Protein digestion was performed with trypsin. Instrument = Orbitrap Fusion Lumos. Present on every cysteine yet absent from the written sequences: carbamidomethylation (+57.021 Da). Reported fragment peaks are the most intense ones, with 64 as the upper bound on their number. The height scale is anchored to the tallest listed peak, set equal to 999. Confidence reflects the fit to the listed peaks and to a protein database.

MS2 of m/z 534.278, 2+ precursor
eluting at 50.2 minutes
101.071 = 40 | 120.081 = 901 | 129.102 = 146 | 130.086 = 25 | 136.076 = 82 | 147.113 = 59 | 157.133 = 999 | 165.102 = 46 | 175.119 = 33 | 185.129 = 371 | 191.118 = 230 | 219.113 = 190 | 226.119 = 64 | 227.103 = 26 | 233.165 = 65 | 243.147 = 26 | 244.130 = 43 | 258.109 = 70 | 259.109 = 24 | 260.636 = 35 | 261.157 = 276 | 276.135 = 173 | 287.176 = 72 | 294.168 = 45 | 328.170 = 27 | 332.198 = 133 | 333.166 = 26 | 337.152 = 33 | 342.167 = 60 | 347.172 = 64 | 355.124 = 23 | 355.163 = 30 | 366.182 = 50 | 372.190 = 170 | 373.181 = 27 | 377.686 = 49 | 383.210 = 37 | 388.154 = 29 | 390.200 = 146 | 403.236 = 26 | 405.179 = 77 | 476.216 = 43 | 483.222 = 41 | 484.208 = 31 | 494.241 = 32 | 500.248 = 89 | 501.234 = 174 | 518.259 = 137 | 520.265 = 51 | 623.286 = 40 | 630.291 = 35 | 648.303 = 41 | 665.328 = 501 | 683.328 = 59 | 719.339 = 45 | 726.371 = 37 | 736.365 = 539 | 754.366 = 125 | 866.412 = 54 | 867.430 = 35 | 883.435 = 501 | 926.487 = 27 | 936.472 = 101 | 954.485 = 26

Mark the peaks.
147.113 -> y1; 261.157 -> y2; 390.200 -> y3; 518.259 -> y4; 665.328 -> y5; 333.166 -> y5 2+; 736.365 -> y6; 883.435 -> y7; 185.129 -> b2; 332.198 -> b3; 403.236 -> b4; 129.102 -> y1-H2O; 130.086 -> y1-NH3; 243.147 -> y2-H2O; 244.130 -> y2-NH3; 372.190 -> y3-H2O; 500.248 -> y4-H2O; 501.234 -> y4-NH3; 648.303 -> y5-NH3; 719.339 -> y6-NH3; 866.412 -> y7-NH3; 157.133 -> a2; 191.118 -> int(FA-CO); 219.113 -> int(FA); 258.109 -> int(QE); 276.135 -> int(FQ); 347.172 -> int(AFQ); 366.182 -> int(FAF); 405.179 -> int(FQE); 476.216 -> int(AFQE); 494.241 -> int(FAFQ); 101.071 -> immonium Q; 120.081 -> immonium F

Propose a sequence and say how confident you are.
ALFAFQENK - confident